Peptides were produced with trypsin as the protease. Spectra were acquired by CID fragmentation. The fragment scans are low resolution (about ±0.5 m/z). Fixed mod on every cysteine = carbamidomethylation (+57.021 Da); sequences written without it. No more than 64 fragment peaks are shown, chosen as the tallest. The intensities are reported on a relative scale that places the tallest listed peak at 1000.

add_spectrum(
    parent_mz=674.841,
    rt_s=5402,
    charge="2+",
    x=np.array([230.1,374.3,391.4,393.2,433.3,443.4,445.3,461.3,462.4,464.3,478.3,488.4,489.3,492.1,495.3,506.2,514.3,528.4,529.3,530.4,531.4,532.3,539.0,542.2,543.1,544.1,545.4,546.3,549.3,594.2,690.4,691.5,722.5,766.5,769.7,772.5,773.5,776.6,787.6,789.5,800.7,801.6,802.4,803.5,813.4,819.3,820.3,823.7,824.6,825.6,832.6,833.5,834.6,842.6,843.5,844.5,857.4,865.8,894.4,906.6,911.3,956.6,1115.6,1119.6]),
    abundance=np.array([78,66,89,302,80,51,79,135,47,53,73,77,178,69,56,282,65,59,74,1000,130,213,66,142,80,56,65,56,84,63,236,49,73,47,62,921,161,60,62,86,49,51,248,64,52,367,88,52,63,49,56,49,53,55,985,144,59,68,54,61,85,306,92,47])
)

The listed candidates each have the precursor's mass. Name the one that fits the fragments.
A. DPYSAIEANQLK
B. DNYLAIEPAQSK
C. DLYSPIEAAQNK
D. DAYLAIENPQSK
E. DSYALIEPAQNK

B: DNYLAIEPAQSK. Match counts for b and y ions: 2 for A, 13 for B, 2 for C, 3 for D and 1 for E.

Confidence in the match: confident
Interpreted peaks:
433.3,y4
530.4,y5
772.5,y7
843.5,y8
956.6,y9
1119.6,y10
230.1,b2
393.2,b3
506.2,b4
690.4,b6
819.3,b7
1115.6,b10
488.4,b4-H2O
489.3,b4-NH3
802.4,b7-NH3
478.3,a4
549.3,a5
531.4,y5+i
691.5,b6+i
773.5,y7+i
803.5,b7-NH3+i
820.3,b7+i
844.5,y8+i